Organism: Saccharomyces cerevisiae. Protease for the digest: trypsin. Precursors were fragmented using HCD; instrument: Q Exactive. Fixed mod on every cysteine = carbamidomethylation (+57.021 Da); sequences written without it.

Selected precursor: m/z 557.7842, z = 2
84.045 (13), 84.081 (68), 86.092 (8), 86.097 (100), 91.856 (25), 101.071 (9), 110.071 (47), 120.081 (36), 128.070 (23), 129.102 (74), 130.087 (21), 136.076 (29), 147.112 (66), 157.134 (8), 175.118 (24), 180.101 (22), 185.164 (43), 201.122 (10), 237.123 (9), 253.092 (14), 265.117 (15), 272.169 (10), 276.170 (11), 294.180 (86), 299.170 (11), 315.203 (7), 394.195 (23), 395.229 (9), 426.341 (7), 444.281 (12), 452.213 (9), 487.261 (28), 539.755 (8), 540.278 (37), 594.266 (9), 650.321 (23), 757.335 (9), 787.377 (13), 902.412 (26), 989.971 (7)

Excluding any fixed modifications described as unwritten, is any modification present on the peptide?
No, there is none to report.

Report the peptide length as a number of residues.
It contains 9 residues.

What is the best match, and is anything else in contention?
VIDHYTNPR
Reliability: 99%

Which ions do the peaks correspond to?
- imm(L/I), 86.10
- imm(H), 110.07
- imm(Y), 136.08
- y1, 175.12
- a2, 185.16
- y2, 272.17
- y6++, 394.20
- y4, 487.26
- y5, 650.32
- y6, 787.38
- y7, 902.41